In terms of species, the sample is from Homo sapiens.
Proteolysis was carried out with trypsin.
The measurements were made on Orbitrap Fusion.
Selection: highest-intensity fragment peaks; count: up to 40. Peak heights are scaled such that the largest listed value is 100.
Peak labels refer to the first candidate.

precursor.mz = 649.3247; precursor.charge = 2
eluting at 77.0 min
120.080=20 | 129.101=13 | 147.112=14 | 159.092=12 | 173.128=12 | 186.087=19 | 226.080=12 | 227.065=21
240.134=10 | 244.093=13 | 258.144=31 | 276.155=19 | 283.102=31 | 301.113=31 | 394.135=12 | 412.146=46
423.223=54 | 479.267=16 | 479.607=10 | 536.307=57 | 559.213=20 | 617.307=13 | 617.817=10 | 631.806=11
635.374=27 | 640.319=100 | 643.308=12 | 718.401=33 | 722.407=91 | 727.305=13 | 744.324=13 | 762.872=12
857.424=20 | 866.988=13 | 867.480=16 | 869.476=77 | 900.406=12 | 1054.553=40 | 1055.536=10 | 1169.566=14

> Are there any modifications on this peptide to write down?
Yes, namely formylation on T10.

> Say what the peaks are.
640.32 → p-H2O²⁺
722.41 → y(6)
869.48 → y(7)
536.31 → y(4)
423.22 → y(3)
412.15 → b(4)-NH3
1054.55 → y(9)
258.14 → y(2)-H2O
283.10 → b(3)-H2O
301.11 → b(3)
635.37 → y(5)
227.07 → b(2)-NH3
120.08 → F immonium
559.21 → b(5)-NH3
276.16 → y(2)
186.09 → int. GQ
147.11 → y(1)
244.09 → b(2)
129.10 → y(1)-H2O
744.32 → b(7)-H2O
226.08 → b(2)-H2O

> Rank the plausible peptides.
QDGQFSVLFT[+27.9949]K
Confidence: very likely, 90%

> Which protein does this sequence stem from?
Alpha-2-HS-glycoprotein (AHSG, P12763, Bos taurus), residues 121 to 131.

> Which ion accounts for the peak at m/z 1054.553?
The ion y(9) accounts for m/z 1054.553: the last 9 residues (GQFSVLFTK), charge 1+.

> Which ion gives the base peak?
The ion observed at m/z 640.319 is p-H2O²⁺. It represents the whole peptide after loss of water.